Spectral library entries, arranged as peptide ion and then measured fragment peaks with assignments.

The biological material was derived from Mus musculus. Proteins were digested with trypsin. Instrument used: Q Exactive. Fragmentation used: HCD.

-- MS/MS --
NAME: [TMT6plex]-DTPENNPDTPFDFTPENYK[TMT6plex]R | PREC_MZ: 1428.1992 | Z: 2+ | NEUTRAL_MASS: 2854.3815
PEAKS
1. 345.197[100] "b1"
2. 230.170[64] "cleaved tag"
3. 446.245[45] "b2"
4. 418.251[42] "a2"
5. 273.212[32]
6. 1283.698[23] "y8"
7. 900.429[20] "b6"
8. 672.341[19] "b4"
9. 786.383[17] "b5"
10. 175.119[16] "y1"
11. 1112.506[15] "b8"
12. 1035.581[14] "y6"
13. 809.485[14] "y4"
14. 872.431[11] "a6"
15. 644.345[11] "a4"
16. 1643.836[11]
17. 1018.552[11] "y6-NH3"
18. 188.159[10]
19. 360.156[9] "internal-PFD"
20. 889.170[6]
21. 428.235[6] "b2-H2O"
22. 199.108[6] "internal-TP"
23. 889.253[5]
24. 176.160[5]
25. 120.081[5] "imm F"
26. 186.153[5]
27. 1956.969[5]
28. 374.224[4]
29. 472.344[4]
30. 455.186[4] "internal-PENN"
31. 975.981[4]
32. 341.146[4] "internal-PEN"
33. 2285.999[4]
34. 1701.864[4]
35. 402.219[4]
36. 1755.046[4]
37. 227.102[4] "internal-PE"
38. 580.659[4]
39. 217.134[4]
40. 213.087[4] "internal-PD"
Confidence: 99%

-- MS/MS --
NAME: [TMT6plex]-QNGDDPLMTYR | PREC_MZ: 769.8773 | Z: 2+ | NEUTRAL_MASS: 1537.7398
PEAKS
1. 780.407[100] "y6"
2. 759.347[72] "b5"
3. 230.170[45] "cleaved tag"
4. 644.320[30] "b4"
5. 175.119[29] "y1"
6. 358.229[24] "b1"
7. 330.234[16] "a1"
8. 211.144[16] "internal-PL"
9. 136.076[13] "imm Y"
10. 237.123[11] "internal-TY-CO"
11. 158.093[11] "y1-NH3"
12. 969.484[10] "b7"
13. 183.150[10] "internal-PL-CO"
14. 472.271[9] "b2"
15. 742.320[9] "b5-NH3"
16. 321.155[8] "y2-NH3"
17. 247.197[7]
18. 176.160[7]
19. 428.704[7]
20. 736.380[7]
21. 206.093[6]
22. 687.363[6]
23. 188.160[6]
24. 627.292[6] "b4-NH3"
25. 763.383[6] "y6-NH3"
26. 762.402[5] "y6-H2O"
27. 342.184[5] "y5++"
28. 439.230[5] "y3"
29. 265.118[5] "internal-TY"
30. 338.182[5] "y2"
31. 529.294[5] "b3"
32. 895.435[4] "y7"
33. 422.204[4] "y3-NH3"
34. 444.277[4] "a2"
35. 553.244[4] "y4-NH3"
36. 104.053[4] "imm M"
37. 570.271[4] "y4"
38. 425.222[4]
39. 1381.624[4]
40. 116.071[4]
Confidence: 99%

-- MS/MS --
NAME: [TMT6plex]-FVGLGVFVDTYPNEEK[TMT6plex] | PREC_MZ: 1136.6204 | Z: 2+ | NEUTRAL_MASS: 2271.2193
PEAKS
1. 230.170[100] "cleaved tag"
2. 473.329[75]
3. 935.393[53]
4. 377.239[42] "b1"
5. 376.276[34] "y1"
6. 845.457[29] "y5"
7. 533.330[27] "b3"
8. 120.081[22] "imm F"
9. 703.435[22] "b5"
10. 349.244[21] "a1"
11. 211.144[21]
12. 183.149[20]
13. 476.308[19] "b2"
14. 750.312[15]
15. 729.303[14]
16. 821.349[14]
17. 731.415[14]
18. 646.413[13] "b4"
19. 188.160[12]
20. 136.076[12] "imm Y"
21. 802.503[11] "b6"
22. 1040.621[10]
23. 505.318[10] "y2"
24. 584.361[10]
25. 602.373[9]
26. 448.313[9] "a2"
27. 266.150[9]
28. 618.419[9] "a4"
29. 339.203[8]
30. 426.181[8]
31. 335.172[7]
32. 949.573[7] "b7"
33. 918.369[6]
34. 621.269[6]
35. 390.201[6]
36. 276.134[5]
37. 1109.573[5] "y7"
38. 774.507[5] "a6"
39. 185.129[5]
40. 398.186[5]
Confidence: 98%